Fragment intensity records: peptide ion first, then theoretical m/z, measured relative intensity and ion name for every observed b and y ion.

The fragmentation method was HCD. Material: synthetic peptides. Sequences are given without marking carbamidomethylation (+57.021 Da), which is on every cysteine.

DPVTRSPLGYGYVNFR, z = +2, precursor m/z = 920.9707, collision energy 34
175.119	120	y1
213.087	20	b2
312.155	20	b3
322.187	50	y2
436.230	10	y3
569.304	10	b5
572.293	20	b11^2
714.873	20	y12^2
755.383	20	y6
863.457	999	y15^2
918.447	10	y7
975.468	30	y8
1088.552	10	y9
1185.605	100	y10
1272.637	60	y11
1405.711	30	b13

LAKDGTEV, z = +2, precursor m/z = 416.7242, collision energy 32
118.086	999	y1
185.128	300	b2
247.129	50	y2
313.223	60	b3
428.250	130	b4
485.272	60	b5
520.225	40	y5
586.320	240	b6
648.320	799	y6
715.362	270	b7
719.357	959	y7

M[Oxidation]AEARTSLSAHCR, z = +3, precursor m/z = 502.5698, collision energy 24
175.119	20	y1
219.080	200	b2
236.608	100	y3^2
272.126	70	y4^2
315.642	210	y5^2
335.150	90	y2
338.658	30	b6^2
348.122	80	b3
372.185	70	y6^2
382.174	130	b7^2
438.716	50	b8^2
466.224	60	y8^2
482.232	140	b9^2
517.750	30	b10^2
543.246	200	y4
544.275	50	y9^2
579.793	460	y10^2
586.280	40	b11^2
630.278	380	y5
644.315	999	y11^2
676.308	20	b6
679.833	480	y12^2
743.362	50	y6
763.340	120	b7
830.394	20	y7
876.424	80	b8
963.456	40	b9
1034.494	50	b10

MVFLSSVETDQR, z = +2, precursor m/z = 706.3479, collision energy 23
175.119	20	y1
231.116	380	b2
303.178	120	y2
378.185	529	b3
418.204	50	y3
461.217	20	y8^2
491.269	190	b4
517.759	20	y9^2
519.252	140	y4
578.301	140	b5
591.293	350	y10^2
640.828	40	y11^2
648.295	390	y5
665.333	40	b6
747.363	210	y6
764.401	30	b7
834.395	450	y7
893.444	40	b8
921.427	999	y8
994.491	20	b9
1034.511	340	y9
1109.518	20	b10
1181.580	509	y10
1280.648	20	y11

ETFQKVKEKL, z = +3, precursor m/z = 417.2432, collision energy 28
132.102	180	y1
231.098	40	b2
259.171	40	y4^2
260.197	130	y2
308.705	70	y5^2
372.753	260	y6^2
389.239	120	y3
436.782	190	y7^2
510.316	759	y8^2
517.334	240	y4
559.814	999	b9^2
560.840	320	y9^2
616.403	150	y5
744.498	180	y6
872.556	30	y7
990.525	20	b8

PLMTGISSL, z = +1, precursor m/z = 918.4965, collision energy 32
211.144	999	b2
306.166	190	y3
342.185	539	b3
443.232	300	b4
500.254	899	b5
577.319	150	y6
613.338	430	b6
700.370	210	b7
708.360	80	y7
787.402	60	b8